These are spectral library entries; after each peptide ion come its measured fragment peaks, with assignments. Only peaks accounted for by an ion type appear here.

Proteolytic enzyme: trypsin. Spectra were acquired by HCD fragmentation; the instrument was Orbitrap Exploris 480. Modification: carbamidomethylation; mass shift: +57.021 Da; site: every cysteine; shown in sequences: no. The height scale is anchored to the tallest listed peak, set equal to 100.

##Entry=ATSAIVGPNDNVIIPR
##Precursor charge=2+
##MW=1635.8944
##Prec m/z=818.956
pk 173.092 4 "b2"
pk 175.120 3 "y1"
pk 242.114 8 "b3-H2O"
pk 254.150 2 "int VGP"
pk 260.124 4 "b3"
pk 270.181 2 "int IVG"
pk 272.171 26 "y2"
pk 303.167 3 "a4"
pk 313.151 22 "b4-H2O"
pk 331.161 27 "b4"
pk 371.231 3 "int SAIV"
pk 373.209 4 "int TSAI"
pk 385.258 9 "y3"
pk 416.251 9 "a5"
pk 426.235 10 "b5-H2O"
pk 444.245 19 "b5"
pk 498.339 3 "y4"
pk 515.320 2 "a6"
pk 519.290 2 "y9²⁺"
pk 525.304 5 "b6-H2O"
pk 543.315 4 "b6"
pk 547.803 2 "y10²⁺"
pk 582.325 2 "b7-H2O"
pk 600.330 2 "b7"
pk 711.453 7 "y6"
pk 826.475 2 "y7"
pk 1037.575 40 "y9"
pk 1077.572 2 "y10-NH3"
pk 1094.597 100 "y10"
pk 1139.563 2 "b12"
pk 1193.665 58 "y11"
pk 1306.751 9 "y12"
END
Reliability: 99%

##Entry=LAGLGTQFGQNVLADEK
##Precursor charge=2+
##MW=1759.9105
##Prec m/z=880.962
pk 147.112 18 "y1"
pk 185.128 20 "b2"
pk 242.149 77 "b3"
pk 258.144 16 "y2-H2O"
pk 276.156 33 "y2"
pk 391.187 49 "y3"
pk 462.218 52 "y4"
pk 575.304 42 "y5"
pk 788.417 33 "b8"
pk 973.494 100 "b10"
pk 1120.559 94 "y10"
pk 1231.590 19 "y11-NH3"
pk 1248.622 29 "y11"
pk 1349.662 25 "y12"
pk 1406.691 66 "y13"
END
Reliability: 99%